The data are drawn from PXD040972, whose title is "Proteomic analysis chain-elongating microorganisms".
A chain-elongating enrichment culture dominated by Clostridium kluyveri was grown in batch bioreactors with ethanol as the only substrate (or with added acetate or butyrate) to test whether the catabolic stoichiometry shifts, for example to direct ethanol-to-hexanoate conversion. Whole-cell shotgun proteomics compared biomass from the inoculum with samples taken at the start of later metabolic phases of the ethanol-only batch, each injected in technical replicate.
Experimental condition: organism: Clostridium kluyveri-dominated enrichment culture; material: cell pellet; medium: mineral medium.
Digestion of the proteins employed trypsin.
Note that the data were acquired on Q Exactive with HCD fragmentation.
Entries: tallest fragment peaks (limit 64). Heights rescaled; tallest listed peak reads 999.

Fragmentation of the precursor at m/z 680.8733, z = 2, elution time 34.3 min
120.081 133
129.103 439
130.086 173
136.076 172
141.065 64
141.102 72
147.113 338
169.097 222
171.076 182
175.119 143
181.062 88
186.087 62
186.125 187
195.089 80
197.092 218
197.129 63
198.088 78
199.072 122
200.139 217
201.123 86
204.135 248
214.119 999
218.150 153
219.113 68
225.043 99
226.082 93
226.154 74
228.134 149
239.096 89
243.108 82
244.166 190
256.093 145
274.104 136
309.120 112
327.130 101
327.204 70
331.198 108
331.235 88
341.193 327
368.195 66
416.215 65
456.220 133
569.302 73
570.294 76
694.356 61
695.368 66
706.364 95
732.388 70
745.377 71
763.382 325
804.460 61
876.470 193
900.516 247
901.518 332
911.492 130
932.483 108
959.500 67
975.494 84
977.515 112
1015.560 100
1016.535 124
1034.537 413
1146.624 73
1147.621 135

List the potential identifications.
VNIGTIGHIDHGK (0.99)

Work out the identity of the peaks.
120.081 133 n/a
129.103 439 y1-18
130.086 173 y1-17
136.076 172 n/a
141.065 64 n/a
141.102 72 n/a
147.113 338 y1
169.097 222 n/a
171.076 182 n/a
175.119 143 n/a
181.062 88 n/a
186.087 62 n/a
186.125 187 a2
195.089 80 int GH
197.092 218 b2-17
197.129 63 n/a
198.088 78 n/a
199.072 122 n/a
200.139 217 int NI-28
201.123 86 n/a
204.135 248 y2
214.119 999 b2
218.150 153 n/a
219.113 68 n/a
225.043 99 n/a
226.082 93 n/a
226.154 74 n/a
228.134 149 int NI
239.096 89 n/a
243.108 82 n/a
244.166 190 n/a
256.093 145 n/a
274.104 136 n/a
309.120 112 n/a
327.130 101 n/a
327.204 70 b3
331.198 108 n/a
331.235 88 n/a
341.193 327 y3
368.195 66 n/a
416.215 65 n/a
456.220 133 y4
569.302 73 y5
570.294 76 n/a
694.356 61 n/a
695.368 66 n/a
706.364 95 y6
732.388 70 n/a
745.377 71 y7-18
763.382 325 y7
804.460 61 n/a
876.470 193 y8
900.516 247 n/a
901.518 332 n/a
911.492 130 n/a
932.483 108 n/a
959.500 67 y9-18
975.494 84 n/a
977.515 112 y9
1015.560 100 n/a
1016.535 124 y10-18
1034.537 413 y10
1146.624 73 n/a
1147.621 135 y11